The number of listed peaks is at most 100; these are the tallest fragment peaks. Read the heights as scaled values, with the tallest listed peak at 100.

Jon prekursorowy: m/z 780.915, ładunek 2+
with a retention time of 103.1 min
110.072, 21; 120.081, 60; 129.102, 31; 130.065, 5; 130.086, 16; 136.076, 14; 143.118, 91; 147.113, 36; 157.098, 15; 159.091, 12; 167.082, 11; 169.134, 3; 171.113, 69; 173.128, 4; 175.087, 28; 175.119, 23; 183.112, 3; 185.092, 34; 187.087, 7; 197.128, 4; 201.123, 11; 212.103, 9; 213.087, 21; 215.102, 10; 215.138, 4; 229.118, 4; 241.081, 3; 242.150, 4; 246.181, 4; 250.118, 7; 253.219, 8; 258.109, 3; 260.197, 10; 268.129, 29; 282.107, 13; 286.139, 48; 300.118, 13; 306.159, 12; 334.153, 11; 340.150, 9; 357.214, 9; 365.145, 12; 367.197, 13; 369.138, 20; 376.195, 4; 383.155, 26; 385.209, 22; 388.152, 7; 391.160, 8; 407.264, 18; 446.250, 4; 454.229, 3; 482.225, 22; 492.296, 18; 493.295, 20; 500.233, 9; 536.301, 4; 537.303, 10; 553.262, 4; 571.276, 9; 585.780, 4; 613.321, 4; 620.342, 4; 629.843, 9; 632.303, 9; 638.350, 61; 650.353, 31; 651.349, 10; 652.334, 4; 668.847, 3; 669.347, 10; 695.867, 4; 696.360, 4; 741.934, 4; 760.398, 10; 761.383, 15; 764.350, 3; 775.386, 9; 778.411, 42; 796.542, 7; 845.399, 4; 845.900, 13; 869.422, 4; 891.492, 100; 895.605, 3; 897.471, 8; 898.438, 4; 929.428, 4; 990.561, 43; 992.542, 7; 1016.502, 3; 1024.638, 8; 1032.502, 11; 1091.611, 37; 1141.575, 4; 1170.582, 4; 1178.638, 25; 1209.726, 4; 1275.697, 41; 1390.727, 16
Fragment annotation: 147.113 y1+, 260.197 y2+, 407.264 y3+, 536.301 y4+, 650.353 y5+, 778.411 y6+, 891.492 y7+, 446.250 y7++, 990.561 y8+, 1091.611 y9+, 1178.638 y10+, 1275.697 y11+, 638.350 y11++, 1390.727 y12+, 695.867 y12++, 171.113 b2+, 286.139 b3+, 571.276 b6+, 129.102 y1-H2O+, 130.086 y1-NH3+, 760.398 y6-H2O+, 761.383 y6-NH3+, 537.303 y9-H2O++, 629.843 y11-NH3++, 268.129 b3-H2O+, 553.262 b6-H2O+, 652.334 b7-H2O+, 143.118 a2+, 157.098 internal-PS-CO, 167.082 internal-PS-H2O, 173.128 internal-TV-CO, 183.112 internal-TV-H2O, 185.092 internal-PS, 201.123 internal-TV, 213.087 internal-DP, 215.102 internal-VD, 242.150 internal-IQ, 282.107 internal-DPS-H2O, 300.118 internal-DPS, 385.209 internal-PSTV, 391.160 internal-NEF, 120.081 imm(F)
Assignment: AVDPSTVIQNEFIK
Chance of being right: 99%
Other contenders: none
Molecular formula: C70H113N17O23 | Intensity explained: 67% | Bonds covered: 12 of 13 | Protein: Alpha-mannosidase (NEMVEDRAFT_v1g244860, A7SFA1) | Observed mass: 1559.815 Da | Termini: one end was not made by the enzyme

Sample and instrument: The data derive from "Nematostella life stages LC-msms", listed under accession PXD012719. The biological source of the sample is Nematostella vectensis. The proteins were cleaved with trypsin. MS/MS on Q Exactive, fragmentation by HCD.